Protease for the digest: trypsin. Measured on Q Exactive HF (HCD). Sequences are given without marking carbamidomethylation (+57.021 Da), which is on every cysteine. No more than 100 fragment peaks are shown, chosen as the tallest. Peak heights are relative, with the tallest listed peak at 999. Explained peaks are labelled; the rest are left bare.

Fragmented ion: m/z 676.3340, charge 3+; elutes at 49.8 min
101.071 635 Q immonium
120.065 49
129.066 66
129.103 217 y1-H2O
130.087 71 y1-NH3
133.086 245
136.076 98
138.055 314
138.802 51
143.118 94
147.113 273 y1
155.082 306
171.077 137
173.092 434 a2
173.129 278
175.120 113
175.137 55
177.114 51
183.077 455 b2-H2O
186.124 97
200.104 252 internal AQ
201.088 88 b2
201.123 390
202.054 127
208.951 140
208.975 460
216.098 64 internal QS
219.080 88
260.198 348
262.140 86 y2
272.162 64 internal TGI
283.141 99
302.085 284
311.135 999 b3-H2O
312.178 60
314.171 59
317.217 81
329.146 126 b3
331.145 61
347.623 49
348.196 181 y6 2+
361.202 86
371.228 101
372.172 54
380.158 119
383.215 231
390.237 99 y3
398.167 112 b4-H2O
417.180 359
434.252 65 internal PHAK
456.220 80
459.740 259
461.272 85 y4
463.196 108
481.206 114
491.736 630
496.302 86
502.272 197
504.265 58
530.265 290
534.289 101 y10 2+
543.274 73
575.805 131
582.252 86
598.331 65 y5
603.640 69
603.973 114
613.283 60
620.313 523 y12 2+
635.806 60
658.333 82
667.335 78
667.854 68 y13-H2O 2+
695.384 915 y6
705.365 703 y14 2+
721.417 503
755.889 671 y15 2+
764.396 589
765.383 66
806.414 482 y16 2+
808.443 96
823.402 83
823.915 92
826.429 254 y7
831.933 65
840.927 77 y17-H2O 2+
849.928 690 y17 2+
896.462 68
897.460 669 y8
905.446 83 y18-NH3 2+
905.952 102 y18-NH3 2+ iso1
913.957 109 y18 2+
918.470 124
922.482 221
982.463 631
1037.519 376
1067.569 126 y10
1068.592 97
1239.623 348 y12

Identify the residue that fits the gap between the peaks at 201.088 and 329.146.
Gap 128.058: glutamine (Q), residue mass 128.059.

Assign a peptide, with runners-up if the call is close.
#1 EAQSTTGIGDGIAMPHAKDK, very high

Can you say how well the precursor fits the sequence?
The mass error is +0.6 ppm, as the calculated m/z is 676.3336.